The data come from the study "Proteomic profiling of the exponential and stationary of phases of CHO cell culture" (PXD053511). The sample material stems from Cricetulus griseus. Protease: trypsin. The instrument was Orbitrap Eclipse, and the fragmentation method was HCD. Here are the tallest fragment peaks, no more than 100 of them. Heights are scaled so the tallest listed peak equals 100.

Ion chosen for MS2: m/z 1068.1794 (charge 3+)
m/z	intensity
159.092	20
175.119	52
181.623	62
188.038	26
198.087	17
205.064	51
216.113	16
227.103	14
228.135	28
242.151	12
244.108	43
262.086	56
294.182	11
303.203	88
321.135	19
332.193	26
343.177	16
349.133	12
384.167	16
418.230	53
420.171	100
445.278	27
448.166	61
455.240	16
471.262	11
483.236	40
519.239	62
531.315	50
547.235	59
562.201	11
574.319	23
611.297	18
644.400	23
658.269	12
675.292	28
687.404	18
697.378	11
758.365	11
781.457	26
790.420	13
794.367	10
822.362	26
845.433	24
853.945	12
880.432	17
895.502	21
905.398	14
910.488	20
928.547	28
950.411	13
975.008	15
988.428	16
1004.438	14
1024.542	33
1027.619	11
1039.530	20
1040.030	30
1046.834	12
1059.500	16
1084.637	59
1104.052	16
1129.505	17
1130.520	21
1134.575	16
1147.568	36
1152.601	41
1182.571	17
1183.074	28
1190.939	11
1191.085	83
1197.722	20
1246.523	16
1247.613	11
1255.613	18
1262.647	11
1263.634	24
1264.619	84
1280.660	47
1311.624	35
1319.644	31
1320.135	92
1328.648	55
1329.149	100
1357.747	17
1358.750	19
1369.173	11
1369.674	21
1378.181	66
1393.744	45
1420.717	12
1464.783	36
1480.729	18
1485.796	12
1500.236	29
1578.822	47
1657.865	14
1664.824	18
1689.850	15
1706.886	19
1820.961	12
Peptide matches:
* GM(ox)GWVQFSSEEELQNALQQENHIIDGVK [0.99]
Modified residues: oxidation on M2 | Elemental formula: C138H212N38O48S | Precursor error: +4.0 ppm | Explained intensity: 71% | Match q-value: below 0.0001 | Protein match: SRA stem-loop-interacting RNA-binding protein, mitochondrial isoform X1 (Slirp, A0A9J7JPW5) | Residues: 61-88 | Organism: Cricetulus griseus
Fragment ions:
mz,ion
303.203,y3
418.230,y4
531.315,y5
644.400,y6
781.457,y7
895.502,y8
1024.542,y9
1152.601,y10
1280.660,y11
1393.744,y12
697.378,y12^2
1464.783,y13
1578.822,y14
1706.886,y15
853.945,y15^2
910.488,y16^2
975.008,y17^2
1039.530,y18^2
1104.052,y19^2
1147.568,y20^2
1191.085,y21^2
1264.619,y22^2
1328.648,y23^2
1378.181,y24^2
205.064,b2
262.086,b3
448.166,b4
547.235,b5
675.292,b6
822.362,b7
1262.647,y11-18
1263.634,y11-17
1689.850,y15-17
845.433,y15-17^2
1182.571,y21-17^2
1255.613,y22-18^2
1319.644,y23-18^2
1320.135,y23-17^2
1369.173,y24-18^2
1369.674,y24-17^2
198.087,b3-64
384.167,b4-64
483.236,b5-64
611.297,b6-64
658.269,b6-17
758.365,b7-64
420.171,a4
519.239,a5
794.367,a7
216.113,int(GW-28)
228.135,int(VQ)
242.151,int(LQ)
244.108,int(GW)
343.177,int(GWV)
159.092,W immonium
1040.030,y18^2 isotope
1183.074,y21-17^2 isotope
1329.149,y23^2 isotope